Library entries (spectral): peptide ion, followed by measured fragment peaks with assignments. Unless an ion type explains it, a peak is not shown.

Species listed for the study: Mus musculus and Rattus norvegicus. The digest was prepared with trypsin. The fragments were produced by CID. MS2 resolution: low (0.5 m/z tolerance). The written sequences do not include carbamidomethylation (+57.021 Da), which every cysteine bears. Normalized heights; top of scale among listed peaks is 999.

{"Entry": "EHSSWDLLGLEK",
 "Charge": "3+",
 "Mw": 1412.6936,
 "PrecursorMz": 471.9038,
 "data": {"371.7": [103, "b6++"],"389.3": [54, "y3"],"419.2": [109, "b7-H2O++"],"428.2": [471, "b7++"],"446.3": [999, "y4"],"447.3": [17, "y4 isotope"],"484.7": [158, "b8++"],"513.3": [37, "b9++"],"559.4": [445, "y5"],"627.3": [43, "b5"],"672.4": [135, "y6"],"742.3": [147, "b6"],"787.5": [48, "y7"],"855.4": [211, "b7"]}}
How sure: near certain, 99%